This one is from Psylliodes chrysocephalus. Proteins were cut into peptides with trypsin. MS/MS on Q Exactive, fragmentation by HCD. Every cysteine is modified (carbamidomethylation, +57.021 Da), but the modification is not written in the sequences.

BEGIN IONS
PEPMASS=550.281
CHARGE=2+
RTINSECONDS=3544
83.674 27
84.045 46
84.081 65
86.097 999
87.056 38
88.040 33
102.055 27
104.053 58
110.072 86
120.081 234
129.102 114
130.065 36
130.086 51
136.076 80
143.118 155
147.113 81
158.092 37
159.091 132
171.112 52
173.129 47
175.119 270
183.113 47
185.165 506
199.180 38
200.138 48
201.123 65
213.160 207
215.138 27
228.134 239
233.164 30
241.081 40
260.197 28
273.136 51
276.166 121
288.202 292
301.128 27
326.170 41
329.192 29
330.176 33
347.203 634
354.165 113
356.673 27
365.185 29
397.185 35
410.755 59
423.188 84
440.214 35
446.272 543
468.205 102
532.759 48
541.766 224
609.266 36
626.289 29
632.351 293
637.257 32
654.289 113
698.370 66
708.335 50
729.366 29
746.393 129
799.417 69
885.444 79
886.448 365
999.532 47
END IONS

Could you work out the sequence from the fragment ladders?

The neutral mass of the precursor (m/z 550.281, 2+) is 1098.547 Da.

y ladder (C-terminus first), start = water + proton (19.018):
y1 175.119: +156.101 = R
y2 276.166: +101.047 = T
y3 347.203: +71.037 = A
y4 446.272: +99.069 = V
y5 632.351: +186.079 = W
y6 746.393: +114.042 = N
From the final y ion to the full peptide (MH+): 353.16 = a stretch that the mass alone does not identify

b ions read from the N-terminal end; the starting point is a proton (1.007):
b ion 241.081: +240.074 = a stretch that the mass alone does not identify
b ion 354.165: +113.084 = L/I
b ion 468.205: +114.040 = N
b ion 654.289: +186.084 = W

Together the steps give [240.074]LNWVATR, with each open stretch written as its mass. Leu and Ile weigh the same, so both are written L.

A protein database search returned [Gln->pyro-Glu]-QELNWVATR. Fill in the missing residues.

The gap of 240.074 is [Gln->pyro-Glu]-QE, calculated 240.075.
Total: 1098.546 Da calculated, 1098.547 Da from the precursor.

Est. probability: 99%
Peak identities: [(175.119, "y1"), (276.166, "y2"), (347.203, "y3"), (446.272, "y4"), (632.351, "y5"), (746.393, "y6"), (241.081, "b2"), (354.165, "b3"), (468.205, "b4"), (654.289, "b5"), (158.092, "y1-17"), (329.192, "y3-18"), (330.176, "y3-17"), (729.366, "y6-17"), (365.185, "y6-17^2"), (637.257, "b5-17"), (84.045, "a1"), (326.170, "a3"), (440.214, "a4"), (626.289, "a5"), (541.766, "precursor-17^2"), (143.118, "int(VA-28)"), (171.112, "int(VA)"), (200.138, "int(LN-28)"), (228.134, "int(LN)"), (273.136, "int(NW-28)"), (301.128, "int(NW)"), (86.097, "imm L/I"), (87.056, "imm N"), (102.055, "imm E"), (159.091, "imm W")]